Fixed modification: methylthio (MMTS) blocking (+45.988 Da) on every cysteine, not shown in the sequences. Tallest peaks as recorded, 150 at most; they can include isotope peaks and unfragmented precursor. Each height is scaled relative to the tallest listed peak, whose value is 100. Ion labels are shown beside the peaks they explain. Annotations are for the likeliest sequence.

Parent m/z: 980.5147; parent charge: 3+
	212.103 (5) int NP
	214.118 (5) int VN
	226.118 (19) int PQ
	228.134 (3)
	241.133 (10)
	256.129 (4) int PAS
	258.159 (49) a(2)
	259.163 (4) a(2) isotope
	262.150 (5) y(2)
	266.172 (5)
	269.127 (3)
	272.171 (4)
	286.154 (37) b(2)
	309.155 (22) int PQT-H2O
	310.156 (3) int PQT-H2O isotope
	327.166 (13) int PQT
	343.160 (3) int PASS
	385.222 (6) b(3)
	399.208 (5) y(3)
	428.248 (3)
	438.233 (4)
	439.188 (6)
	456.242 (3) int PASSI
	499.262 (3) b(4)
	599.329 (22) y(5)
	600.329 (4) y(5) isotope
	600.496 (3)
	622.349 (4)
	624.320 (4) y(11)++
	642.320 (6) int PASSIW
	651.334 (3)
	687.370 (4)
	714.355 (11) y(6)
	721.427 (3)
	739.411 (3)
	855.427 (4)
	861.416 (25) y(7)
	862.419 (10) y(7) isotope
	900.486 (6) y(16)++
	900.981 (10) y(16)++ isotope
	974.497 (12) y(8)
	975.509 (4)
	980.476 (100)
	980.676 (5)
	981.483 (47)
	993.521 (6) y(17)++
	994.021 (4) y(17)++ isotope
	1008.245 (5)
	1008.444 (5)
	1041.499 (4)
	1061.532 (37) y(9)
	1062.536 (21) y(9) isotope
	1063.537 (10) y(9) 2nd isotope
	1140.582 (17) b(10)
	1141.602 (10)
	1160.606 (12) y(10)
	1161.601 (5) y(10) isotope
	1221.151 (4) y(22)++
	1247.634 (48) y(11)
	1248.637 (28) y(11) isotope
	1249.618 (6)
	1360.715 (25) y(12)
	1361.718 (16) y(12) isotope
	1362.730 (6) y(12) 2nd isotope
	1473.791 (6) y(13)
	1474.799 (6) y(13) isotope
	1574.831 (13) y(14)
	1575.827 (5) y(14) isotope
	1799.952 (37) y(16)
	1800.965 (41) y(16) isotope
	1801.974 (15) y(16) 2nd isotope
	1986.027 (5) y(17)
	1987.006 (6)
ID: WVVNPASSIWPQTLISVSLFDSLHSR
Match probability: 0.99
Also possible: none found
Formula: C136H207N35O38
Explained intensity: 72%
Cleavages seen: 17 of 25
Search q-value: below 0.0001
From protein: Oligopeptide transporter 1 (OPT1, P40897)
Location: 235-260
Protein's organism: Saccharomyces cerevisiae

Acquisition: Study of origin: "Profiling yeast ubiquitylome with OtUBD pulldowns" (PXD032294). The origin of the sample is Saccharomyces cerevisiae. Recorded for this sample: material: whole cell lysate, affinity pulldown eluate; medium: YPD; time: mid-exponential phase. Digestion: trypsin. The measurements were made on Q Exactive.